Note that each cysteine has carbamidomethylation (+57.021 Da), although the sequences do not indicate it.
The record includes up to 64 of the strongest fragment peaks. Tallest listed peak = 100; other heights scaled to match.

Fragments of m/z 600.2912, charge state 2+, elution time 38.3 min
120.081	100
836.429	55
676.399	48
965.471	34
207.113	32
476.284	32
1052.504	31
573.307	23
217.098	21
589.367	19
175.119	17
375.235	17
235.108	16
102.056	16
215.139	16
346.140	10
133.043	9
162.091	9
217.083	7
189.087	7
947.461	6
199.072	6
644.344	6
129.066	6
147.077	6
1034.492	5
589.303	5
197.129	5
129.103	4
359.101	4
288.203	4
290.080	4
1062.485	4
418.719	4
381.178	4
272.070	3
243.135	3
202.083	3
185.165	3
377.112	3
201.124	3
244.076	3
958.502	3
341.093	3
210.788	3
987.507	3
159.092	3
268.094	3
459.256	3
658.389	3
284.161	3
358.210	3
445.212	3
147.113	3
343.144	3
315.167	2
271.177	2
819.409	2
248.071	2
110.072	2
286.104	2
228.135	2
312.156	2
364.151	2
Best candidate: FSECSLTSIR
Assignment confidence: firm, 99%
Cleavages seen: 9 of 9; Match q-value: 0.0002; Order taken from the database: none
Assignments: 102.06 (E immonium); 120.08 (F immonium); 133.04 (C(cam) immonium); 175.12 (y1); 189.09 (int. TS); 197.13 (int. LT-H2O); 199.07 (int. SE-H2O); 201.12 (int. SL); 207.11 (a2); 215.14 (int. LT); 217.08 (int. SE); 217.10 (b2-H2O); 235.11 (b2); 248.07 (int. CS); 271.18 (y2-NH3); 272.07 (int. EC-H2O); 288.20 (y2); 290.08 (int. EC); 346.14 (b3-H2O); 358.21 (y3-NH3); 359.10 (int. SEC-H2O); 364.15 (b3); 375.24 (y3); 377.11 (int. SEC); 418.72 (y7 2+); 459.26 (y4-NH3); 476.28 (y4); 589.37 (y5); 658.39 (y6-H2O); 676.40 (y6); 819.41 (y7-NH3); 836.43 (y7); 947.46 (y8-H2O); 965.47 (y8); 1034.49 (y9-H2O); 1052.50 (y9)

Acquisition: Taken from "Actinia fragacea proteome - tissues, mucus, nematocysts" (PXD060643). The origin of the sample is Actinia fragacea. The sample: extract: SDT buffer protein extract, trypsin digest. Protease: trypsin. The measurements used Q Exactive HF as the mass spectrometer and HCD for fragmentation.